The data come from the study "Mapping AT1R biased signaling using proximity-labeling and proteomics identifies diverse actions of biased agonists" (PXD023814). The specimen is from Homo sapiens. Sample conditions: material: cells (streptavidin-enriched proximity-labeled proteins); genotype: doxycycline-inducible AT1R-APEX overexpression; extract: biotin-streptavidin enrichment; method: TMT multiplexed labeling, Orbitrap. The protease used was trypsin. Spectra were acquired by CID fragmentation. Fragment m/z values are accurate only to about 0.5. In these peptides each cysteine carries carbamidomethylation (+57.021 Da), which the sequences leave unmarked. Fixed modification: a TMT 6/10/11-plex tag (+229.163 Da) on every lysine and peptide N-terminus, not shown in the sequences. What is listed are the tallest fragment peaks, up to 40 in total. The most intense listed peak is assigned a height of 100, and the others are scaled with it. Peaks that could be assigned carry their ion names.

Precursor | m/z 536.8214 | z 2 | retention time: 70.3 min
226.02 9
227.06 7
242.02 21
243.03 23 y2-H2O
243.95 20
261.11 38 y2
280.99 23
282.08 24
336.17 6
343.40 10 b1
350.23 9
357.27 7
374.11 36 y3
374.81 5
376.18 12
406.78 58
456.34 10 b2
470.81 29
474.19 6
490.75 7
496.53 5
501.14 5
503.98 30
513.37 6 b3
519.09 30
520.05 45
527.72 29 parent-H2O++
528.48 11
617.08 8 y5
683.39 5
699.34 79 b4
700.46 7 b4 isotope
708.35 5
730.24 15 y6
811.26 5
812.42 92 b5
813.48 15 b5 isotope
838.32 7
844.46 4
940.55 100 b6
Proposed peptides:
1. LLGWIQN (secure)
Modifications: only the fixed ones
Molecular formula: C48[13C]4H82N11[15N]O12
Theoretical neutral mass: 1071.6280 Da
Precursor error: +0.3 ppm
Backbone bonds with an ion: 6 of 6
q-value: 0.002